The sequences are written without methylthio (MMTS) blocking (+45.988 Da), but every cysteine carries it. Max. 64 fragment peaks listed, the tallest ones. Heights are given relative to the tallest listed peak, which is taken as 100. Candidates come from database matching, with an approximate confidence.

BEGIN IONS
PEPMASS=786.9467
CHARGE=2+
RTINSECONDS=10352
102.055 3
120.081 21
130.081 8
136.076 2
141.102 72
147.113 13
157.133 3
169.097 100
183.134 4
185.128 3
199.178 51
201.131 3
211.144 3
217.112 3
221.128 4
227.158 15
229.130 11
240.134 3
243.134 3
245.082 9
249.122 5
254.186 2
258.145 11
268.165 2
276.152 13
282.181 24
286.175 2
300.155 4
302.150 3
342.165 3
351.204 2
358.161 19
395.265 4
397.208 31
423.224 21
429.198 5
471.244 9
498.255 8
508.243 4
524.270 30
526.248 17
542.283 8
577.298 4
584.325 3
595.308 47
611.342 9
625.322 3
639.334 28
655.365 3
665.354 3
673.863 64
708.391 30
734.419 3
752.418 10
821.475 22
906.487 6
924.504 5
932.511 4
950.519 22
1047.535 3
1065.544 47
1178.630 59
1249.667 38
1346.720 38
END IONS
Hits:
* LIPALDELIATFEK, 0.99
Theoretical neutral mass: 1571.8811 Da
Mass error: -1.4 ppm
Explained intensity: 88%
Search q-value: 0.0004
Order not shown by the fragments: none
Marked peaks:
147.113  y1
276.152  y2
423.224  y3
524.270  y4
595.308  y5
708.391  y6
821.475  y7
950.519  y8
1065.544  y9
1178.630  y10
1249.667  y11
1346.720  y12
673.863  y12^2
395.265  b4
752.418  b7
258.145  y2-18
577.298  y5-18
932.511  y8-18
1047.535  y9-18
665.354  y12-17^2
199.178  a2
141.102  int(PA-28)
157.133  int(AL-28)
169.097  int(PA)
185.128  int(AL)
211.144  int(IP)
221.128  int(TF-28)
243.134  int(EL)
249.122  int(TF)
268.165  int(IAT-18)
282.181  int(IPA)
286.175  int(IAT)
300.155  int(ALD)
358.161  int(LDE)
397.208  int(PALD)
429.198  int(ALDE)
471.244  int(LDEL)
526.248  int(PALDE)
639.334  int(PALDEL)
102.055  Imm-E
120.081  Imm-F

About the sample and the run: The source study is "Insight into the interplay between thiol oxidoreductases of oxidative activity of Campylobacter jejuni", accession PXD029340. The sample was sourced from Campylobacter jejuni subsp. jejuni 81116. Conditions of this sample: strain: 81116; genome: CP000814; material: cells; extract: periplasmic proteins (osmotic shock, TCA precipitation); medium: BHI with 5% fetal bovine serum; time: 16-18 h; setting: microaerobic, 37 °C. The peptides result from digestion with trypsin. Acquisition was done on Q Exactive.